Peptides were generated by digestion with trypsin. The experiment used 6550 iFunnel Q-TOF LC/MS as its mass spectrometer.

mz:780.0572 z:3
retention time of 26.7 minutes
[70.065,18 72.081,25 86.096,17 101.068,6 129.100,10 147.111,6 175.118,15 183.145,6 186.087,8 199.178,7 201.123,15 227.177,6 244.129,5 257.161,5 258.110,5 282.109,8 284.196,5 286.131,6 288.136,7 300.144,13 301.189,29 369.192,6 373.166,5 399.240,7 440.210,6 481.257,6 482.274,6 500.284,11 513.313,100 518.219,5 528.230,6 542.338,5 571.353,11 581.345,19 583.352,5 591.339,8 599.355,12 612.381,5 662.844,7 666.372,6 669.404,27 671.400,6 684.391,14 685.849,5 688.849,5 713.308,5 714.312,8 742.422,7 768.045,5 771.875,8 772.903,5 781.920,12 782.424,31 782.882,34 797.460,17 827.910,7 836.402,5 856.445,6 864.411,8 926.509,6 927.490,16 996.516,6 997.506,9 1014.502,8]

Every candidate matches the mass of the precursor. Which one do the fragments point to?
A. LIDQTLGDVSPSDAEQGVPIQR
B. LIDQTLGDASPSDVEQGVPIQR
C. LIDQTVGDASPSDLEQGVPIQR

LIDQTLGDASPSDVEQGVPIQR, choice B.

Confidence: 0.99
Peak labels: 175.12 -> y1 | 513.31 -> y4 | 257.16 -> y4^2 | 612.38 -> y5 | 669.40 -> y6 | 797.46 -> y7 | 399.24 -> y7^2 | 926.51 -> y8 | 662.84 -> y12^2 | 827.91 -> y16^2 | 227.18 -> b2 | 684.39 -> b6 | 856.45 -> b8 | 927.49 -> b9 | 1014.50 -> b10 | 666.37 -> b6-H2O | 996.52 -> b10-H2O | 199.18 -> a2 | 186.09 -> internal-QG | 258.11 -> internal-EQ | 528.23 -> internal-PSDVE | 70.07 -> Imm-P | 72.08 -> Imm-V | 86.10 -> Imm-L/I